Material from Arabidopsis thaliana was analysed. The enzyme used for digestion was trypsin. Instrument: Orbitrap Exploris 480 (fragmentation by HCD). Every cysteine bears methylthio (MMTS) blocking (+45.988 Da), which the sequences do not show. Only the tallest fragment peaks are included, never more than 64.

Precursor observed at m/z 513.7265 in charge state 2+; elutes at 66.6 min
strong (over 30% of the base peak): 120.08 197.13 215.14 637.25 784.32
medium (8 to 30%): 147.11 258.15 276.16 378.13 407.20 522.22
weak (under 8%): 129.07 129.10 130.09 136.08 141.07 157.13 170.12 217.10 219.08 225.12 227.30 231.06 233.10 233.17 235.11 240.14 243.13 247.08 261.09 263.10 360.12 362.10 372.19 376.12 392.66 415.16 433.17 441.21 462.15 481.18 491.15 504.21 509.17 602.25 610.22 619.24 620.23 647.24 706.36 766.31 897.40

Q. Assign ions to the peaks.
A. F immonium = 120.08; y6 = 784.32; y5 = 637.25; a2 = 215.14; y4 = 522.22; internal-FDD = 378.13; y1 = 147.11; y2 = 276.16; y3 = 407.20; y2-H2O = 258.15; y1-H2O = 129.10; internal-FD = 263.10; b2-H2O = 225.12; y1-NH3 = 130.09; y6^2 = 392.66; b2 = 243.13; y5-H2O = 619.24; internal-FD-CO = 235.11; internal-DDM = 362.10; internal-ME = 261.09; y6-H2O = 766.31; internal-DDME = 491.15; internal-DM-CO = 219.08; y7 = 897.40; internal-DM = 247.08; internal-DME = 376.12; internal-DD = 231.06; internal-FDDM = 509.17; b3-H2O = 372.19; y4-H2O = 504.21; b5-H2O = 602.25; y5-NH3 = 620.23; internal-ME-CO = 233.10

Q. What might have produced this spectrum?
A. ELFDDMEK
Confidence in the match: very strong

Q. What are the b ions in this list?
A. b2.

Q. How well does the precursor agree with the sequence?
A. The computed m/z is 513.7261; the error is therefore +0.9 ppm.

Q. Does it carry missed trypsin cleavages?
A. No missed sites.

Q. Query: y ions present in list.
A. y1, y2, y3, y4, y5, y6 and y7.